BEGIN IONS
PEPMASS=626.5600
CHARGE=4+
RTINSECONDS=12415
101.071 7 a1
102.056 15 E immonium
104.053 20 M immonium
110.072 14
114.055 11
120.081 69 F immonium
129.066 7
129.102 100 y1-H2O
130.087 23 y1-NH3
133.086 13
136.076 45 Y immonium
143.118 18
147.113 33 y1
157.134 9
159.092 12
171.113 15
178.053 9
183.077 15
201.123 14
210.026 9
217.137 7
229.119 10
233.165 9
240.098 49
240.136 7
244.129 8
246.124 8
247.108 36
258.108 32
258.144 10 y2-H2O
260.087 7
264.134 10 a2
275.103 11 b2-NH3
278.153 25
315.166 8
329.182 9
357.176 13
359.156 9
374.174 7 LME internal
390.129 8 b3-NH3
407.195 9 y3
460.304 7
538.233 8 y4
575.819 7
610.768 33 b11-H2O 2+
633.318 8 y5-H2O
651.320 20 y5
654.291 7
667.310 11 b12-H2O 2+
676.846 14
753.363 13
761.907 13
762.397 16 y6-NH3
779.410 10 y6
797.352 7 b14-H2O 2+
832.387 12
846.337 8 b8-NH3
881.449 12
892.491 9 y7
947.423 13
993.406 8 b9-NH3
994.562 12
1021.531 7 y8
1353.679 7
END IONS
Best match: QYDAGRDGFIDLMELKLMMEK (very likely, 90%)
Modified residues: none
Elemental formula: C109H175N27O34S3
Precursor error: +6.1 ppm
Intensity explained: 51%
Organism: Homo sapiens
Measured neutral mass: 2502.211 Da
Order not fixed by the main ion series: Q1-M13, M19-E20

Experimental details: Species of origin: Homo sapiens. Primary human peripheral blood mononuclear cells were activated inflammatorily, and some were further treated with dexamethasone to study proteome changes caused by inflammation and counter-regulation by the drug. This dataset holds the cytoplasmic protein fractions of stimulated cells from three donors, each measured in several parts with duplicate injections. Sample details: material: peripheral blood mononuclear cells; treatment: inflammatory stimulation; extract: cytoplasmic protein fraction; method: Q Exactive, shotgun LC-MS/MS. Enzyme used for proteolysis: trypsin. The experiment used HCD for fragmentation.